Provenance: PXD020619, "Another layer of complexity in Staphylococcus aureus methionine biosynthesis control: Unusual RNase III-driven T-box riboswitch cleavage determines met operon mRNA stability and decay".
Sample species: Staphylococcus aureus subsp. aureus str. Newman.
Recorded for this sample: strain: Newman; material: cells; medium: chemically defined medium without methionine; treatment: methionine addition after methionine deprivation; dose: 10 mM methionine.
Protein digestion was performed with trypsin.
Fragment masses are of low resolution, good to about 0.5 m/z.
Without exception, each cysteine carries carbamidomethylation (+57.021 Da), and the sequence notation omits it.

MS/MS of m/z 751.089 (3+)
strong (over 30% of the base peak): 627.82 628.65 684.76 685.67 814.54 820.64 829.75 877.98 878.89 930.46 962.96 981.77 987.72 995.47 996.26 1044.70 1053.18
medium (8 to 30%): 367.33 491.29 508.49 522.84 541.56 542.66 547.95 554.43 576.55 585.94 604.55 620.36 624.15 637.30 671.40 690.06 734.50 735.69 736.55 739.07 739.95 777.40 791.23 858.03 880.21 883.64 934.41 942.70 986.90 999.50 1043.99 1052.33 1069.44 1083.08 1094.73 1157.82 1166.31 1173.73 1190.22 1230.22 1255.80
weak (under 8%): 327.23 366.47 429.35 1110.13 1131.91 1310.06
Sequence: NLVNIADKIIIGGGMAYTFLK
Assignment confidence: high, 99%
PTMs: none
Theoretical neutral mass: 2250.2446 Da
Matched intensity: 29%
Backbone bonds with an ion: 12 of 20
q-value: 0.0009
From protein: Phosphoglycerate kinase (pgk, A6QF82)
Location: 212-232
Protein's organism: Staphylococcus aureus
Interpreted peaks: 327.23 b3 | 508.49 y4 | 522.84 y10^2+ | 547.95 b10^2+ | 554.43 b5 | 604.55 b11^2+ or y17^3+ | 624.15 b12-H2O^2+ | 671.40 y5 | 690.06 b14^2+ | 791.23 b16^2+ | 930.46 y8 | 962.96 y18^2+ | 981.77 b9 | 987.72 y9 | 1044.70 y10 | 1053.18 b20^2+ | 1069.44 y20^2+ | 1094.73 b10 | 1157.82 y11